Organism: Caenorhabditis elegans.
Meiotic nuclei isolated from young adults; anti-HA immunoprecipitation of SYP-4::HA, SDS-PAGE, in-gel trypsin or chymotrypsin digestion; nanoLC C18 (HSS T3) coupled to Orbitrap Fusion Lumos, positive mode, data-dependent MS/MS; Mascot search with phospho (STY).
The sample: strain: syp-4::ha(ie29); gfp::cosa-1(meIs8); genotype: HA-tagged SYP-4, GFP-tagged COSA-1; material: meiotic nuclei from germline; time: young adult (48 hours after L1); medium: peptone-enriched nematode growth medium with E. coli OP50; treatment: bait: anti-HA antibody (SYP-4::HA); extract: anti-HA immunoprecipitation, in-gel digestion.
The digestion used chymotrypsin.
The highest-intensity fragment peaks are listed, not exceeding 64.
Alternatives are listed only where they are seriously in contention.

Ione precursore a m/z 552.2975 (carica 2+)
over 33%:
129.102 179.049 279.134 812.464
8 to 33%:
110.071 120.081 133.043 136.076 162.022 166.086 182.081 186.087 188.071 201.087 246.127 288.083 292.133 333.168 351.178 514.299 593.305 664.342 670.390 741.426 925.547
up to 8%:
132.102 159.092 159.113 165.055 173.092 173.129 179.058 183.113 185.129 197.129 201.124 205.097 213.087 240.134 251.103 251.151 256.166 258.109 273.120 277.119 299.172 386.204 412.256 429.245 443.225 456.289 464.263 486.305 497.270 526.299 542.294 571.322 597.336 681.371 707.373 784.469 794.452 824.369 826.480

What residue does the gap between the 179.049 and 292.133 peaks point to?
Gap of 113.084 observed, consistent with residue mass 113.084 for leucine or isoleucine (L/I).

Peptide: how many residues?
11 residues.

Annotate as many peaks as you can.
179.049 [y1]; 812.464 [b9]; 741.426 [b8]; 292.133 [y2]; 133.043 [C(cam) immonium]; 670.390 [b7]; 514.299 [b5]; 925.547 [b10]; 486.305 [a5]; 571.322 [b6]; 784.469 [a9]; 299.172 [internal GQI]; 386.204 [internal SGQI]; 256.166 [internal AAI]; 794.452 [b9-H2O]; 497.270 [b5-NH3]; 273.120 [internal SGQ]

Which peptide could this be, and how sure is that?
KSGQIGVAAIC[Carbamidomethyl], 99%

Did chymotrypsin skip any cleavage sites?
No site was missed.

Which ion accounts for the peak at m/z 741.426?
The ion b8 gives the peak at m/z 741.426; it corresponds to the first 8 residues (KSGQIGVA), charge 1+.

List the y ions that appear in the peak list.
y1 and y2.